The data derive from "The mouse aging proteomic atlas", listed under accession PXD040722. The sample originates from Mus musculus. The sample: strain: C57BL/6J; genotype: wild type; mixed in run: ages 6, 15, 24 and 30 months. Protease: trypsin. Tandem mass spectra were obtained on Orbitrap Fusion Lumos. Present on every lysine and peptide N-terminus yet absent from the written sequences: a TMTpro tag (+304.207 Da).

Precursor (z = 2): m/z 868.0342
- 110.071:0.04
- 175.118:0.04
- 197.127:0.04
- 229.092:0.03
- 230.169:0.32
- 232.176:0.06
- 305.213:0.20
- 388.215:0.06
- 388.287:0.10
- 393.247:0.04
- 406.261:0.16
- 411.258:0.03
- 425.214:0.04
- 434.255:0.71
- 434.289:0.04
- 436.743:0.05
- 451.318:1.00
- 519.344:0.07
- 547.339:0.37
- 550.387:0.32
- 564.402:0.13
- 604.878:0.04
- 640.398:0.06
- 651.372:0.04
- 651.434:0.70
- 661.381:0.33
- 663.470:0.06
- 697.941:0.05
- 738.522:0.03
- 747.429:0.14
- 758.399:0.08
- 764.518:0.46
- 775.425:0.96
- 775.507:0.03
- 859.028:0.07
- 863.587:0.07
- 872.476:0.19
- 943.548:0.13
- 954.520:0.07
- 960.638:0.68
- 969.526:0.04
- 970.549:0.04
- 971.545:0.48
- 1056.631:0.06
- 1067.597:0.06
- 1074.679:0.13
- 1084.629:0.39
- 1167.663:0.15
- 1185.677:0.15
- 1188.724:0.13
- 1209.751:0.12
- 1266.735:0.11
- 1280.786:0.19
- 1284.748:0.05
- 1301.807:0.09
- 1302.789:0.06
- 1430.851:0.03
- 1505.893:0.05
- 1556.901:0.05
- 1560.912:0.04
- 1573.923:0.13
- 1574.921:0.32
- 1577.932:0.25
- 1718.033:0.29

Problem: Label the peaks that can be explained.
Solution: y1 = 451.318; y2 = 550.387; y3 = 651.434; y4 = 764.518; y5 = 863.587; y6 = 960.638; y7 = 1074.679; y8 = 1188.724; y9 = 1301.807; b1 = 434.255; b2 = 547.339; b3 = 661.381; b4 = 775.425; b5 = 872.476; b6 = 971.545; b7 = 1084.629; b8 = 1185.677; b9 = 1284.748; y1-NH3 = 434.289; b4-NH3 = 758.399; b6-NH3 = 954.520; b7-NH3 = 1067.597; b8-H2O = 1167.663; b9-H2O = 1266.735; a1 = 406.261; a2 = 519.344; a4 = 747.429; a6 = 943.548; a7 = 1056.631; precursor-H2O^2 = 859.028; internal PV = 197.127; internal NN = 229.092; internal PVLT = 411.258; internal NNPV = 425.214; intact tag = 305.213

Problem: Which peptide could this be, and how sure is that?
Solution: EINNPVLTVK (0.99)

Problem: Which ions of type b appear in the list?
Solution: b1, b2, b3, b4, b5, b6, b7, b8 and b9.